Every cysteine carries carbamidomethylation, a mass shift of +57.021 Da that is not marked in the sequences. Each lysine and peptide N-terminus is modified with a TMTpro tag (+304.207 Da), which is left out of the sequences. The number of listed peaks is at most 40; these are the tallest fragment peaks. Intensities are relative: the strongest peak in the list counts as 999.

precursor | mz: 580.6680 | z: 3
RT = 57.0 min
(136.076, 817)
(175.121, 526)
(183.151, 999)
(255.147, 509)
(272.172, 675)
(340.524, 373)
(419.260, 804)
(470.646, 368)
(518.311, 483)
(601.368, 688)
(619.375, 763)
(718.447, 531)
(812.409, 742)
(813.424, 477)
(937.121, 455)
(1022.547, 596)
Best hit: NLSVPLYMVFPR (0.99)
Molecular formula: C76[13C]7H131N17[15N]2O19S; Monoisotopic mass: 1738.9765 Da; Precursor mass error: +3.3 ppm; Intensity explained: 73%; Bond coverage: 7 of 11; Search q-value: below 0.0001; Species: Mus musculus; Measured neutral mass: 1738.982 Da; Stretches of unproven order: L2-S3, P5-L6, Y7-M8, V9-F10
Interpreted peaks: 136.076: imm. Y, 175.121: y1, 255.147: y2-17, 272.172: y2, 419.260: b1, 518.311: y4, 601.368: b3-18, 619.375: b3, 718.447: b4, 812.409: y6, 1022.547: y8

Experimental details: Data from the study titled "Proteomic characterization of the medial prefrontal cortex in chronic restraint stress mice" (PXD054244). The material is from Mus musculus. Sample details: material: medial prefrontal cortex. Proteins were digested with trypsin. The measurements were made on Orbitrap Fusion Lumos.